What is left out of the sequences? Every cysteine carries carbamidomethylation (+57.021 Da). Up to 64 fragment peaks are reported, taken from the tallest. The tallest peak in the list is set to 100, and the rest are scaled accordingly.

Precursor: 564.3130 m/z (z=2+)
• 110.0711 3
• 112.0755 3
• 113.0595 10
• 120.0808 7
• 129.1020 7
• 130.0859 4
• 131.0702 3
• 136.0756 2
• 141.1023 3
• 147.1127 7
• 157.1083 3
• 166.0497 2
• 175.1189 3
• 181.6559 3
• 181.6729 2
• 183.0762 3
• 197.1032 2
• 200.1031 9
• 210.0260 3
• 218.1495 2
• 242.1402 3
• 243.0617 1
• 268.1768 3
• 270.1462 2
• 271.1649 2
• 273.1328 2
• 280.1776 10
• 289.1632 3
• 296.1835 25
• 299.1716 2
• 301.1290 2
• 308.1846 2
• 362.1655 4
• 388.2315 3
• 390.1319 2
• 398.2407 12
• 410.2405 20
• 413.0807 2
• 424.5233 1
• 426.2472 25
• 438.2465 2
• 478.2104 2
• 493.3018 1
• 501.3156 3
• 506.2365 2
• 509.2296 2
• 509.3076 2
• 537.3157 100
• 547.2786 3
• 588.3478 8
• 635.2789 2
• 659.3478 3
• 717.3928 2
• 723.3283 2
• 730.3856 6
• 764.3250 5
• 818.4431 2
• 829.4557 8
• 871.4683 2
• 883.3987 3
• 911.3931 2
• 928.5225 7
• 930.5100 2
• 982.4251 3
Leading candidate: AQVVANQLER (very likely)
PTMs: none | Monoisotopic mass: 1126.6095 Da | Share of listed intensity explained: 15% | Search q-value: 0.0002 | From protein: Conserved alanine and valine and glycine rich protein (Rv2689c, O07191) | Residues: 101-110 | Taxon: Mycobacterium tuberculosis | Measured neutral mass: 1126.611 Da | Residues the ladder does not order: A1-Q2, N6-E9
Peaks accounted for: 398.2407 b_4, 200.1031 b_2, 829.4557 y_7, 928.5225 y_8, 730.3856 y_6, 175.1189 y_1, 183.0762 b_2-17, 157.1083 y_1-18, 659.3478 y_5, 299.1716 b_3

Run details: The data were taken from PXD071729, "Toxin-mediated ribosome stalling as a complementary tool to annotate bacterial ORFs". Sample organism: Mycobacterium tuberculosis H37Rv. Protease: trypsin. The experiment used Orbitrap Eclipse as its mass spectrometer.